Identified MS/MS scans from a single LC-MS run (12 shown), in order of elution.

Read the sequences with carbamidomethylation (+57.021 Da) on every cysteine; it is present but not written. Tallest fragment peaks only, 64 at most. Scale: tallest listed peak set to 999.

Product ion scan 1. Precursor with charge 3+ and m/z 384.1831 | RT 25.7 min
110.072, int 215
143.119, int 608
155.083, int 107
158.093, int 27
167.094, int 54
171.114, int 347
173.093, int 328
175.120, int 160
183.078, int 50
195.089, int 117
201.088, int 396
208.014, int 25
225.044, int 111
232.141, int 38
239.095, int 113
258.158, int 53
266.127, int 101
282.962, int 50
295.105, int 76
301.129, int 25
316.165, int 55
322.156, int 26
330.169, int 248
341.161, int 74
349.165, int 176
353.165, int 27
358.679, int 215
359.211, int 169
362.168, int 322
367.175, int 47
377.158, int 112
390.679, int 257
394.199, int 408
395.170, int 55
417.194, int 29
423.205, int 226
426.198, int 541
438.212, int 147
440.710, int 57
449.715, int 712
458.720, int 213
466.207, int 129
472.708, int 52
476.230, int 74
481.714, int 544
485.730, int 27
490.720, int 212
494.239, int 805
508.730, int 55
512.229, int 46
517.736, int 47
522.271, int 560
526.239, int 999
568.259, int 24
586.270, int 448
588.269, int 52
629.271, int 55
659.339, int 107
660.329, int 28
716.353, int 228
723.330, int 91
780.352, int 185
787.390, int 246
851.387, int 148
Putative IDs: {"VAEAGHYTM(ox)R": "99%"}
Interpreted peaks: 110.072 imm. H | 143.119 a2 | 158.093 y1-NH3 | 167.094 internal-GH-CO | 171.114 b2 | 173.093 internal-AE-CO | 175.120 y1 | 183.078 internal-AE-H2O | 195.089 internal-GH | 201.088 internal-AE | 258.158 y2-CH4SO | 266.127 internal-AGH | 322.156 y2 | 330.169 y5-CH4SO(2+) | 353.165 y5-H2O(2+) | 358.679 y6-CH4SO(2+) | 362.168 y5(2+) | 390.679 y6(2+) | 394.199 y7-CH4SO(2+) | 395.170 internal-EAGH | 417.194 y7-H2O(2+) | 423.205 y3 | 426.198 y7(2+) | 458.720 y8-CH4SO(2+) | 481.714 y8-H2O(2+) | 490.720 y8(2+) | 494.239 y9-CH4SO(2+) | 522.271 y4-CH4SO | 526.239 y9(2+) | 568.259 y4-H2O | 586.270 y4 | 716.353 y6-CH4SO | 723.330 y5 | 780.352 y6 | 787.390 y7-CH4SO | 851.387 y7

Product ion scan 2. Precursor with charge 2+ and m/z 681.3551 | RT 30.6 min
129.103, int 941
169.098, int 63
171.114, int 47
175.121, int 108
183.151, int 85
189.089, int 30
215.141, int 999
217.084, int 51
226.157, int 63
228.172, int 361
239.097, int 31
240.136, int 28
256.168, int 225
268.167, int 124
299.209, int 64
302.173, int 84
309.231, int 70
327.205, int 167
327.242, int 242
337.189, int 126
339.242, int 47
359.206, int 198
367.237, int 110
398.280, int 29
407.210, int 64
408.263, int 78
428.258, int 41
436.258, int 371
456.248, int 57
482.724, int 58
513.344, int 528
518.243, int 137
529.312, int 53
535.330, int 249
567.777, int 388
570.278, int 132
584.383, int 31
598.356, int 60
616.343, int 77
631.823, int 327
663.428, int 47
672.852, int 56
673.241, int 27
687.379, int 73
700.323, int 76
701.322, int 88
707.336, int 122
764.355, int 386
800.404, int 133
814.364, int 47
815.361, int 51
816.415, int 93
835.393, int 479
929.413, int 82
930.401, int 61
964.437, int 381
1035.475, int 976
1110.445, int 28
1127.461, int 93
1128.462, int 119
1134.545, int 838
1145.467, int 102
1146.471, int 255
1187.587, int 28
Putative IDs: {"VKVAEAGHYTMR": "99%"}
Interpreted peaks: 171.114 internal-VA | 175.121 y1 | 228.172 b2 | 299.209 internal-KVA | 309.231 b3-H2O | 327.242 b3 | 398.280 b4 | 407.210 y3 | 482.724 y8(2+) | 518.243 y9(2+) | 567.777 y10(2+) | 570.278 y4 | 598.356 b6 | 631.823 y11(2+) | 672.852 p-NH3(2+) | 707.336 y5 | 764.355 y6 | 835.393 y7 | 964.437 y8 | 1035.475 y9 | 1134.545 y10 | 1187.587 b11

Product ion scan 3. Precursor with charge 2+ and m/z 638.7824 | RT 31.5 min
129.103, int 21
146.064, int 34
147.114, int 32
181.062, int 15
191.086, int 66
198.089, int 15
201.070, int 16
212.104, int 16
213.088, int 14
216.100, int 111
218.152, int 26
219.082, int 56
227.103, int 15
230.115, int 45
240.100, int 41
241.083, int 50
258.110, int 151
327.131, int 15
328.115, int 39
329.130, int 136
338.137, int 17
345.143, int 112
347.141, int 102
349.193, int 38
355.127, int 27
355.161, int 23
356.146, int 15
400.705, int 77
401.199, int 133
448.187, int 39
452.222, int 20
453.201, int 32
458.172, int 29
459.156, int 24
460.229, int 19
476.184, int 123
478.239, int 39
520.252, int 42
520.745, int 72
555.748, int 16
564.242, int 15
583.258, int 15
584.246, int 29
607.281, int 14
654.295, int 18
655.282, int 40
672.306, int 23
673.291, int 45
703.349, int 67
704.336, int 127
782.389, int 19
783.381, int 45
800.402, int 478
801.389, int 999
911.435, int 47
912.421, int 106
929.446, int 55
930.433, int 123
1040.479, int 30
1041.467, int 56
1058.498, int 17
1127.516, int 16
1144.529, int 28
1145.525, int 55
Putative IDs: {"MSQEPPQ(deam)EMAK": "99%"}
Interpreted peaks: 129.103 y1-H2O | 147.114 y1 | 191.086 a2 | 198.089 internal-SQ-H2O | 201.070 b2-H2O | 216.100 internal-SQ | 218.152 y2 | 219.082 b2 | 227.103 internal-EP | 230.115 internal-QE-CO | 240.100 internal-QE-H2O | 258.110 internal-QE | 327.131 internal-SQE-H2O | 329.130 b3-H2O | 338.137 internal-PQ(deam)E-H2O | 345.143 internal-SQE | 347.141 b3 | 349.193 y3 | 356.146 internal-PQ(deam)E | 401.199 y7(2+) | 448.187 a4 | 452.222 internal-QEPP | 453.201 internal-EPPQ(deam) | 458.172 b4-H2O | 459.156 b4-NH3 | 460.229 y4-H2O | 476.184 b4 | 478.239 y4 | 520.745 y9-H2O(2+) | 584.246 internal-PPQ(deam)EM | 607.281 y5 | 655.282 internal-PPQ(deam)EMA | 704.336 y6 | 783.381 y7-H2O | 801.389 y7 | 912.421 y8-H2O | 930.433 y8 | 1040.479 y9-H2O | 1041.467 y9-NH3 | 1058.498 y9 | 1127.516 y10-H2O | 1145.525 y10

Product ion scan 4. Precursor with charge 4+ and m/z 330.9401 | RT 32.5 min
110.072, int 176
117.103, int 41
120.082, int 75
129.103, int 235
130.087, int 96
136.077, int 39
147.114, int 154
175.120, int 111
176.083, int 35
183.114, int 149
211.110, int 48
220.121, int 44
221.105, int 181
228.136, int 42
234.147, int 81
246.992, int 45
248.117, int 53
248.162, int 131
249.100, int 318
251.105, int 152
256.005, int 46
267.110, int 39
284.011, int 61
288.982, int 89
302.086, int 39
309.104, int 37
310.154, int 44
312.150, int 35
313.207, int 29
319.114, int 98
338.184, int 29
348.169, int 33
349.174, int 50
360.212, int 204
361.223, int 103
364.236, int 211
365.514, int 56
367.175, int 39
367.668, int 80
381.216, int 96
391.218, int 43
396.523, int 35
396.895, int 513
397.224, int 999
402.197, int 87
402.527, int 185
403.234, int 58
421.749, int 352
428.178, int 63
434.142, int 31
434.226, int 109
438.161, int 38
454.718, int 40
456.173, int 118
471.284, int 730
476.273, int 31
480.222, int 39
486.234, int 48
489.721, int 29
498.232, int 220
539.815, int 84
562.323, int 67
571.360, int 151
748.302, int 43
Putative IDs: {"LQ(deam)HVDRPLSVR": "95%"}
Interpreted peaks: 110.072 imm. H | 175.120 y1 | 360.212 y9(3+) | 361.223 y3 | 364.236 y6(2+) | 421.749 y7(2+) | 471.284 y8(2+) | 539.815 y9(2+) | 571.360 y5

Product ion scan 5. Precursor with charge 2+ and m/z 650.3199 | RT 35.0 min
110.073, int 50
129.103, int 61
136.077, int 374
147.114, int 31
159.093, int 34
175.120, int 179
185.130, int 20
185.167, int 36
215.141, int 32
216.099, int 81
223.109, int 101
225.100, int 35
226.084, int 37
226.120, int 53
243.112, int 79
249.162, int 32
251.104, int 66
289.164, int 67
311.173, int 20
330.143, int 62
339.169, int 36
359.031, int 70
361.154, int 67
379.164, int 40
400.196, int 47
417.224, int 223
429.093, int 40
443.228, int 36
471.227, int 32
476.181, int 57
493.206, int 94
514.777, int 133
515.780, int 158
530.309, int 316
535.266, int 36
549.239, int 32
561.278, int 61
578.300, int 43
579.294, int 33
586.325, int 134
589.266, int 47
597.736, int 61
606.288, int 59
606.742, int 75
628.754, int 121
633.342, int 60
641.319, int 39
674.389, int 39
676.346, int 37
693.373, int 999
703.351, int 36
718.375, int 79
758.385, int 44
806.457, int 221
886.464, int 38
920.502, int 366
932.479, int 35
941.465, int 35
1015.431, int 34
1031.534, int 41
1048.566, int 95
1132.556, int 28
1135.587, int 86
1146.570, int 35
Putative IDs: {"YSQNIYIQNR picked at isotope +1": "90%"}
Interpreted peaks: 136.077 imm. Y | 175.120 y1 | 216.099 internal-SQ | 223.109 a2 | 243.112 internal-QN | 251.104 b2 | 289.164 y2 | 330.143 internal-SQN | 361.154 b3-H2O | 379.164 b3 | 400.196 y3-NH3 | 417.224 y3 | 443.228 internal-SQNI | 476.181 b4-NH3 | 493.206 b4 | 530.309 y4 | 578.300 a5 | 589.266 b5-NH3 | 606.288 b5 | 641.319 p-NH3(2+) | 676.346 y5-NH3 | 693.373 y5 | 806.457 y6 | 920.502 y7 | 1031.534 y8-NH3 | 1048.566 y8 | 1135.587 y9

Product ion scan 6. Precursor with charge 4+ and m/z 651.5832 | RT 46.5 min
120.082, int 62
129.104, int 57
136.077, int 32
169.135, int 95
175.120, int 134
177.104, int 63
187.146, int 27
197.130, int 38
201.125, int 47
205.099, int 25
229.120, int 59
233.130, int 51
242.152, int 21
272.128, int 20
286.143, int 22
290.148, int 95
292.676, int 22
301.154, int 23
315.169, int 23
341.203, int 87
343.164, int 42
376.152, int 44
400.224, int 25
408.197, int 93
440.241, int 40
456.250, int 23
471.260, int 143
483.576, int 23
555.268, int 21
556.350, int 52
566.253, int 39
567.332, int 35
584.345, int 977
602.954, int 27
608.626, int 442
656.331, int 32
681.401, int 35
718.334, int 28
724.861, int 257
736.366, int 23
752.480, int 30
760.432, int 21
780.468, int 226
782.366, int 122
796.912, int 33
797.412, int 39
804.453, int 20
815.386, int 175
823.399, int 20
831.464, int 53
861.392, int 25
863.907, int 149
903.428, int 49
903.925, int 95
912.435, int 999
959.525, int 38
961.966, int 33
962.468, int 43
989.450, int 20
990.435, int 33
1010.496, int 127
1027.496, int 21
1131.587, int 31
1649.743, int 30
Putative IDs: {"KGDVALPVPYDHQRGFSGIFEDR": "99%"}
Interpreted peaks: 120.082 imm. F | 136.077 imm. Y | 169.135 internal-PV-CO | 175.120 y1 | 177.104 internal-GF-CO | 197.130 internal-PV | 205.099 internal-GF | 272.128 internal-GDV | 286.143 internal-DVA | 290.148 y2 | 292.676 b6(2+) | 301.154 b3 | 341.203 b7(2+) | 343.164 internal-GDVA | 376.152 internal-PYD | 400.224 b4 | 471.260 b5 | 483.576 y12(3+) | 556.350 a6 | 584.345 b6 | 608.626 y15(3+) | 656.331 y11(2+) | 681.401 b7 | 724.861 y12(2+) | 736.366 y6 | 780.468 b8 | 823.399 y7 | 863.907 y14(2+) | 903.428 y15-H2O(2+) | 903.925 y15-NH3(2+) | 912.435 y15(2+) | 961.966 y16(2+) | 962.468 y16(2+) iso1 | 1010.496 y17(2+) | 1027.496 y9

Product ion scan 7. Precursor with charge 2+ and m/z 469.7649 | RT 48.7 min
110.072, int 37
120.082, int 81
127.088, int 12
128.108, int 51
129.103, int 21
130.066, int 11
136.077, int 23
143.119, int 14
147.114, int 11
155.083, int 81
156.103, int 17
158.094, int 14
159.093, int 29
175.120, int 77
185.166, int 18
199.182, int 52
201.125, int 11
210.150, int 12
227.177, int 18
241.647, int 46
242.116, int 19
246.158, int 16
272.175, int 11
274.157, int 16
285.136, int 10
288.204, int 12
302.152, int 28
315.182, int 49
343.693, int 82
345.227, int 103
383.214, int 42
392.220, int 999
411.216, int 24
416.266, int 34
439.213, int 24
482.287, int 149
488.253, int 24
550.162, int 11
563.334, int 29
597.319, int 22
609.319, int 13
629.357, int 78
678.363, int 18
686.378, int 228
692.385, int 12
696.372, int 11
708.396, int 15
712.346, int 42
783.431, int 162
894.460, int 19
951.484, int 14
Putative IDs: {"(ac)-LPGFHGLR": "99%"}
Interpreted peaks: 110.072 imm. H | 120.082 imm. F | 127.088 internal-PG-CO | 128.108 a1 | 155.083 internal-PG | 156.103 b1 | 158.094 y1-NH3 | 175.120 y1 | 241.647 y4(2+) | 285.136 internal-FH | 288.204 y2 | 302.152 internal-PGF | 315.182 y5(2+) | 343.693 y6(2+) | 345.227 y3 | 392.220 y7(2+) | 439.213 internal-PGFH | 482.287 y4 | 609.319 internal-PGFHGL | 629.357 y5 | 686.378 y6 | 783.431 y7

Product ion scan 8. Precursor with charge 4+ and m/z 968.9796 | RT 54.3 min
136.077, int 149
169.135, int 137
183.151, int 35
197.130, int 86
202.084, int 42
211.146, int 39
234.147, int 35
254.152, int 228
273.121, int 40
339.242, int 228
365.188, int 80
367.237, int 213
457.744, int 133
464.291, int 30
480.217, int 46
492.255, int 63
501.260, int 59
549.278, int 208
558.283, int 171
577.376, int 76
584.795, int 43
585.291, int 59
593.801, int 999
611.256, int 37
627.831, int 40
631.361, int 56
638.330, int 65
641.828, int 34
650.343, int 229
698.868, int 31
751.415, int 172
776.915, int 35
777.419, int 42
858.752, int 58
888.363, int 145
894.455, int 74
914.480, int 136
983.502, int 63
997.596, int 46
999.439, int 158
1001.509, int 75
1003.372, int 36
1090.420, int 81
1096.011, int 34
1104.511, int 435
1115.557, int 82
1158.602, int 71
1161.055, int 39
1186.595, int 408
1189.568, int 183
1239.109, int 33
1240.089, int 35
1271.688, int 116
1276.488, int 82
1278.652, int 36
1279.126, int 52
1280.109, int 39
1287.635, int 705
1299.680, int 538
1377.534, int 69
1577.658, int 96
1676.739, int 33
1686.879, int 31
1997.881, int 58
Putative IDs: {"RPPSAELYSNALPVGLPLPSHVSLTGESDGGYMDMSK": "99%"}
Interpreted peaks: 136.077 imm. Y | 169.135 internal-PV-CO | 183.151 internal-LP-CO | 197.130 internal-PV | 202.084 internal-SN | 211.146 internal-LP | 234.147 y2 | 254.152 internal-PVG | 273.121 internal-SNA | 365.188 y3 | 367.237 internal-LPVG | 457.744 b8(2+) | 464.291 internal-PVGLP | 480.217 y4 | 492.255 b5-NH3 | 501.260 b9(2+) | 549.278 b10-H2O(2+) | 558.283 b10(2+) | 577.376 internal-PVGLPL | 584.795 b11-H2O(2+) | 585.291 b11-NH3(2+) | 593.801 b11(2+) | 611.256 y5 | 631.361 internal-PLPSHV | 638.330 b6 | 641.828 b12-NH3(2+) | 650.343 b12(2+) | 698.868 b13(2+) | 751.415 b7 | 776.915 b15(2+) | 777.419 b15(2+) iso1 | 858.752 y25(3+) | 888.363 y8 | 914.480 b8 | 983.502 b9-H2O | 999.439 y19(2+) | 1001.509 b9 | 1090.420 y10 | 1104.511 y21(2+) | 1115.557 b10 | 1158.602 a11 | 1161.055 y22(2+) | 1186.595 b11 | 1189.568 y23(2+) | 1239.109 y24(2+) | 1271.688 a12 | 1276.488 y12 | 1287.635 y25(2+) | 1299.680 b12 | 1377.534 y13 | 1577.658 y15 | 1676.739 y16 | 1997.881 y19

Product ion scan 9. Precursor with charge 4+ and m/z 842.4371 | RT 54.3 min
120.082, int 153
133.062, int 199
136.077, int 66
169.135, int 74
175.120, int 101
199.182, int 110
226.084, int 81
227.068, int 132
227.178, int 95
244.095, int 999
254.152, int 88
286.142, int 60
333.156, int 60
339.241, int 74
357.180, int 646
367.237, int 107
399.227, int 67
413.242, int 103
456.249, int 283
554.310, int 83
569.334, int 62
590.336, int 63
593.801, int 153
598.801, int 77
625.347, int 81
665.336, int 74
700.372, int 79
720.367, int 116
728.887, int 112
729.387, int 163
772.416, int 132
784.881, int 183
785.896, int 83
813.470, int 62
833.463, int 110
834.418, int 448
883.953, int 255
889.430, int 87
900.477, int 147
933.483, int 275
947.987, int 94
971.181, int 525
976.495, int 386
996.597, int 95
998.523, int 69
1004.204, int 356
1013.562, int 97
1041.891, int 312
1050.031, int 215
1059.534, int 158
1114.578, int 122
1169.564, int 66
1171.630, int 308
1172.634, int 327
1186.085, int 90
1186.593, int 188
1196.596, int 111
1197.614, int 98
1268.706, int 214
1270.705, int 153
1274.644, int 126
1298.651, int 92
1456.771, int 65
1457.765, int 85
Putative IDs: {"DQLVLGRTLGSGAFGQVVEATAHGLSHSQATMK": "99%"}
Interpreted peaks: 120.082 imm. F | 226.084 b2-H2O | 227.068 b2-NH3 | 244.095 b2 | 333.156 internal-FGQ | 357.180 b3 | 399.227 internal-VVEA | 456.249 b4 | 569.334 b5 | 590.336 b12-H2O(2+) | 598.801 y11(2+) | 665.336 y6 | 720.367 y14(2+) | 784.881 y15(2+) | 834.418 y16(2+) | 883.953 y17(2+) | 889.430 y8 | 933.483 y28(3+) | 947.987 y18(2+) | 971.181 y29(3+) | 976.495 y19(2+) | 996.597 b9 | 1004.204 y30(3+) | 1041.891 y31(3+) | 1050.031 y20(2+) | 1059.534 y10 | 1186.085 y24(2+) | 1186.593 y24(2+) iso1 | 1196.596 y11 | 1268.706 b13

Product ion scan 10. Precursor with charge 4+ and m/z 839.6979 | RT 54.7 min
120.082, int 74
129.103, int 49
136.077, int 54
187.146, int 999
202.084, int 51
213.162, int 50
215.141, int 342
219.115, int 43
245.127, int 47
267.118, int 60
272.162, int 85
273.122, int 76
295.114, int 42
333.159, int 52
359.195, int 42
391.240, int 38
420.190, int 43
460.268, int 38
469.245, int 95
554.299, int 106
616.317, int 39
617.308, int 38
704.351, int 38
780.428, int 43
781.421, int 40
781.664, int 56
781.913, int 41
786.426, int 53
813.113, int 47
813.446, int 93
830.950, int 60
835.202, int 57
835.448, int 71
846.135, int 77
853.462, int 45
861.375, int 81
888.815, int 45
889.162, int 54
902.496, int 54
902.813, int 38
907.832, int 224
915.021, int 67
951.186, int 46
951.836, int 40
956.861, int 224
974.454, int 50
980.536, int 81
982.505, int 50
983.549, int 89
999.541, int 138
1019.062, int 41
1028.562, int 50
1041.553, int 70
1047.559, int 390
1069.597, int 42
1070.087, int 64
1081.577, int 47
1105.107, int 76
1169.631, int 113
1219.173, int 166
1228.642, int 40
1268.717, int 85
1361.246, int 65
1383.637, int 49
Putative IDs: {"TLGSGAFGQVVEATAHGLSHSQATMKVAVKMLK picked at isotope +1": "90%"}
Interpreted peaks: 120.082 imm. F | 129.103 y1-H2O | 187.146 a2 | 202.084 internal-GSG | 215.141 b2 | 219.115 internal-AF | 272.162 b3 | 273.122 internal-GSGA | 333.159 internal-FGQ | 359.195 b4 | 391.240 y3 | 469.245 b6-H2O | 616.317 b7-H2O | 813.113 y23(3+) | 813.446 y23(3+) iso1 | 835.202 p-NH3(4+) | 835.448 p-NH3(4+) iso1 | 846.135 y24(3+) | 888.815 y25(3+) | 907.832 y26(3+) | 915.021 y17(2+) | 956.861 y27(3+) | 980.536 y28(3+) | 983.549 y18(2+) | 999.541 y29(3+) | 1019.062 y19(2+) | 1028.562 y30(3+) | 1047.559 y31(3+) | 1069.597 y20(2+) | 1105.107 y21(2+) | 1169.631 y22(2+) | 1219.173 y23(2+) | 1268.717 y24(2+) | 1361.246 y26(2+)

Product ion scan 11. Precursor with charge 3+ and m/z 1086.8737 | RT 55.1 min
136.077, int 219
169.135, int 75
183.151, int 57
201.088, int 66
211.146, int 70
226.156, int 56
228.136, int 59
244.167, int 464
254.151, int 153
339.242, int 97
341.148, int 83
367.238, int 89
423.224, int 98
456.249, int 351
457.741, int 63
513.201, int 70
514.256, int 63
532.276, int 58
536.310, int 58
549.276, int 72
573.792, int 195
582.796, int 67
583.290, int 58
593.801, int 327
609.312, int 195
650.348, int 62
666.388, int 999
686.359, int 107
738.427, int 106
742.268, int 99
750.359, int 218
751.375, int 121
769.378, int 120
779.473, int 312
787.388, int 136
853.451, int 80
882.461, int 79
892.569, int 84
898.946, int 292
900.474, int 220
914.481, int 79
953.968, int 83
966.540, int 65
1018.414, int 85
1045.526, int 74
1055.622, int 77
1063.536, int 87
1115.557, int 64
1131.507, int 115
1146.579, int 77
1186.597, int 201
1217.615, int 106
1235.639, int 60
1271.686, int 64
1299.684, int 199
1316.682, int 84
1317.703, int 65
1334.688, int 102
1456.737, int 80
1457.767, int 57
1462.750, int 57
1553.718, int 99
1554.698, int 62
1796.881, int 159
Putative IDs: {"SPLDTSSVLYTAVQPNEGDNDYIIPLPDPK": "90%"}
Interpreted peaks: 136.077 imm. Y | 183.151 internal-PL-CO | 211.146 internal-PL | 226.156 y2-H2O | 228.136 internal-VQ | 244.167 y2 | 341.148 internal-PNE | 423.224 internal-PLPD | 456.249 y4 | 513.201 internal-PNEGD | 514.256 b5 | 666.388 y6 | 769.378 b8-H2O | 779.473 y7 | 787.388 b8 | 882.461 b9-H2O | 898.946 y16(2+) | 900.474 b9 | 953.968 y17-H2O(2+) | 1045.526 b10-H2O | 1055.622 y9 | 1063.536 b10 | 1146.579 b11-H2O | 1217.615 b12-H2O | 1316.682 b13-H2O | 1334.688 b13 | 1456.737 y13 | 1462.750 b14 | 1796.881 y16

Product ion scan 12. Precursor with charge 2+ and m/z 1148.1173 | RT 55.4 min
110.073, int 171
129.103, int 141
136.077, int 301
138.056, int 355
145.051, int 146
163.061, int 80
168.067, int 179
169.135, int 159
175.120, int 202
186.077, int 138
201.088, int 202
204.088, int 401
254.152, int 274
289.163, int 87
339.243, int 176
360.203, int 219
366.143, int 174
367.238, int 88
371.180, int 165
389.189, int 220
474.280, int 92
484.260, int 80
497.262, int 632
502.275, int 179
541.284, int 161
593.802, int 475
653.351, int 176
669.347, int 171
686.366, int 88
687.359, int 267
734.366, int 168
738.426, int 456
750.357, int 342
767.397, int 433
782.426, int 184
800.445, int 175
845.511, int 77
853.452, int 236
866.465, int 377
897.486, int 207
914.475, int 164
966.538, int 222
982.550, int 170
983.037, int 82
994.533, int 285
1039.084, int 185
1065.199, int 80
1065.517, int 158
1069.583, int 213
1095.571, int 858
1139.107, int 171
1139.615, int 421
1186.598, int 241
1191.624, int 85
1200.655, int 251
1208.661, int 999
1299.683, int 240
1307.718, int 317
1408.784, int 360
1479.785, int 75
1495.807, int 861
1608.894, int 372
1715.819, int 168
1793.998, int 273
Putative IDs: {"SMLGLGQLSTVITQVNGVHANR": "99%"}
Interpreted peaks: 110.073 imm. H | 175.120 y1 | 289.163 y2 | 360.203 y3 | 371.180 b4-H2O | 389.189 b4 | 474.280 a5 | 484.260 b5-H2O | 497.262 y4 | 502.275 b5 | 541.284 b6-H2O | 653.351 y6 | 669.347 b7-H2O | 687.359 b7 | 750.357 y7-NH3 | 767.397 y7 | 782.426 b8-H2O | 800.445 b8 | 866.465 y8 | 897.486 y17(2+) | 982.550 y19(2+) | 994.533 y9 | 1039.084 y20(2+) | 1069.583 b11-H2O | 1095.571 y10 | 1139.107 p-H2O(2+) | 1139.615 p-NH3(2+) | 1191.624 y11-NH3 | 1200.655 b12 | 1208.661 y11 | 1307.718 y12 | 1408.784 y13 | 1495.807 y14 | 1608.894 y15 | 1793.998 y17

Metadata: Organism(s): Homo sapiens. The proteins were cleaved with trypsin. MS/MS fragmentation: HCD.